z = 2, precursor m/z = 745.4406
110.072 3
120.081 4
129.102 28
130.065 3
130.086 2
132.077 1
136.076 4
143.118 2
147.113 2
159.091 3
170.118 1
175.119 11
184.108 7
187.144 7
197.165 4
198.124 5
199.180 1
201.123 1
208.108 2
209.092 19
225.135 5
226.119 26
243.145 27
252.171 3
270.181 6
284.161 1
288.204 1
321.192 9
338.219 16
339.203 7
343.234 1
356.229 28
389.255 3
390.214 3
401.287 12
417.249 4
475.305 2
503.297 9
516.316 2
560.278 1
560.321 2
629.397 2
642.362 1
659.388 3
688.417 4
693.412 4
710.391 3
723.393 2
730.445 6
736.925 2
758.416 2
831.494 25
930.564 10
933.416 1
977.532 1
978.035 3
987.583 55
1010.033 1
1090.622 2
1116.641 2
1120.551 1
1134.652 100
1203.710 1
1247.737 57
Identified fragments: y1 +R at 175.119, y2 +I at 288.204, y3 +I at 401.287, y4 +D at 516.316, y5 +L at 629.397, y6 +T at 730.445, y7 +T at 831.494, y8 +V at 930.564, y9 +G at 987.583, y10 +F at 1134.652, y11 +L at 1247.737, y12^2 +K at 688.417, b2 +NK at 243.145, b3 +L at 356.229, b4 +F at 503.297, b5 +G at 560.321, b6 +V at 659.388, y10-18 at 1116.641, b2-18 at 225.135, b2-17 at 226.119, b3-18 at 338.219, b3-17 at 339.203, b6-17 at 642.362, b6-18^2 at 321.192, a4 at 475.305, parent-17^2 at 736.925, internal VT at 201.123, internal KLF at 389.255, internal LFGV at 417.249, imm(F) at 120.081
Sequence: NKLFGVTTLDIIR
Reliability: 99%
Close rivals: none in contention
Molecular formula: C68H116N18O19 | Error: +0.2 ppm | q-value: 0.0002 | Neutral mass: 1488.867 Da

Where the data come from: The protease used was trypsin. Precursors were fragmented using HCD; instrument: Q Exactive HF.